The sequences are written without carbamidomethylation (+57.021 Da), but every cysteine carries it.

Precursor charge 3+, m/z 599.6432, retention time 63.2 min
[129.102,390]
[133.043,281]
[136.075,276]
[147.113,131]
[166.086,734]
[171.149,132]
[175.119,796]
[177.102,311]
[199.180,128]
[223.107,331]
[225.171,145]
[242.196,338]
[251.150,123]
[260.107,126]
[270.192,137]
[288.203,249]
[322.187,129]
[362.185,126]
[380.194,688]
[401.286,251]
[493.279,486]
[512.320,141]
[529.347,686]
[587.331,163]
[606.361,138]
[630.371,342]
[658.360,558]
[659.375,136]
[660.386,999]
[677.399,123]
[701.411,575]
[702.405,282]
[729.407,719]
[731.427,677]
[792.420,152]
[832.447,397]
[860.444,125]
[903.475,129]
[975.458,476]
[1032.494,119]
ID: LEHILADNCAMQLIR, near certain
Mods: only the fixed ones | Precursor error: +0.3 ppm | Share of listed intensity explained: 48% | Measured neutral mass: 1795.908 Da | Residues the ladder does not order: L1-H3, N8-C9
Interpreted peaks: [(175.12, "y1"), (288.20, "y2"), (401.29, "y3"), (529.35, "y4"), (660.39, "y5"), (731.43, "y6"), (380.19, "b3"), (493.28, "b4"), (606.36, "b5"), (677.40, "b6"), (792.42, "b7"), (270.19, "y2-H2O"), (512.32, "y4-NH3"), (322.19, "y5-NH3++"), (362.19, "b3-H2O"), (251.15, "int. HI"), (260.11, "int. MQ"), (133.04, "Imm-C(cam)")]

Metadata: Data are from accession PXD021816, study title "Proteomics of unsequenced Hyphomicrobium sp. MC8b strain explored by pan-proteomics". The sample was obtained from Hyphomicrobium sp. MC8b. The sample: strain: MC8b; material: cells; medium: mineral minimal medium; time: exponential phase; genome: PRJEB40967. Enzymatic digestion was performed using trypsin. The instrument in this experiment was Q Exactive HF.